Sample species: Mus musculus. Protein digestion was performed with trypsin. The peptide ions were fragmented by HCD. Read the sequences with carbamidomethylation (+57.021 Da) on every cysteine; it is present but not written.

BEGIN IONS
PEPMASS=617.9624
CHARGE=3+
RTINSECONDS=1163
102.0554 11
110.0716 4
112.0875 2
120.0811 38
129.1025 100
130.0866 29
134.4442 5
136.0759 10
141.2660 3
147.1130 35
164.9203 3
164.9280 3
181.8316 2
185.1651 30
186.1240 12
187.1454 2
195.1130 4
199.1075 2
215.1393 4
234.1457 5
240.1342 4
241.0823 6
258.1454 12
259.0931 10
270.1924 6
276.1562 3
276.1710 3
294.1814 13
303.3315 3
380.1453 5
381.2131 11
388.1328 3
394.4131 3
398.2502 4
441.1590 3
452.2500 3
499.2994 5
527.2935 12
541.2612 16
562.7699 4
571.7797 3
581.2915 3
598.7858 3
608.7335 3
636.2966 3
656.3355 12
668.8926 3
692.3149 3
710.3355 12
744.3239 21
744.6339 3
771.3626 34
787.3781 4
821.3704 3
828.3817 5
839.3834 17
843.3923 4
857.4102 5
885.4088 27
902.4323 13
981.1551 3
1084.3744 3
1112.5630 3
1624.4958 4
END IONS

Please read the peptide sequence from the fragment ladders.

Precursor (3+) at m/z 617.9624: neutral mass 1850.865 Da.

y series (read from the C-terminus; start 19.018, water plus a proton):
y1 147.1130: +128.0952 = K
y2 294.1814: +147.0684 = F
y3 381.2131: +87.0317 = S
y4 452.2500: +71.0369 = A
y5 581.2915: +129.0415 = E
y6 710.3355: +129.0440 = E
y7 839.3834: +129.0479 = E
Difference between MH+ and the last y ion: 1012.49 = a gap (residues unknown)

Reading from the N-terminal end, the b series starts at a proton (1.007):
b2 270.1924: +269.1851 = a gap consistent with L/I + R
b3 398.2502: +128.0578 = Q
b4 527.2935: +129.0433 = E
b5 656.3355: +129.0420 = E
b6 771.3626: +115.0271 = D
b7 828.3817: +57.0191 = G
b8 885.4088: +57.0271 = G

Between the cleavages of b 885.4088 and y 839.3834, by the precursor mass: 128.09 = K

Putting the steps together: (269.1851 Da)QEEDGGKEEEASFK. This is not a full sequence.

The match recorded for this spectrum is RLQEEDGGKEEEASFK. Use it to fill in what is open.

269.1851 Da is RL, whose residues add up to 269.185.
Peptide mass: 1850.865 Da (calculated).

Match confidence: 99%
Fragment assignments: 129.1025 -> y1-H2O | 120.0811 -> imm(F) | 147.1130 -> y1 | 771.3626 -> b6 | 130.0866 -> y1-NH3 | 885.4088 -> b8 | 839.3834 -> y7 | 541.2612 -> y10(2+) | 294.1814 -> y2 | 656.3355 -> b5 | 527.2935 -> b4 | 186.1240 -> int GK | 258.1454 -> int KE | 710.3355 -> y6 | 381.2131 -> y3 | 102.0554 -> imm(E) | 259.0931 -> int EE | 241.0823 -> int EE-H2O | 270.1924 -> b2 | 857.4102 -> a8 | 828.3817 -> b7 | 499.2994 -> a4 | 562.7699 -> b10-H2O(2+) | 398.2502 -> b3 | 240.1342 -> int KE-H2O | 388.1328 -> int EEE | 452.2500 -> y4 | 636.2966 -> b11(2+) | 821.3704 -> y7-H2O | 581.2915 -> y5 | 276.1710 -> y2-H2O | 571.7797 -> b10(2+) | 112.0875 -> imm(R-NH3)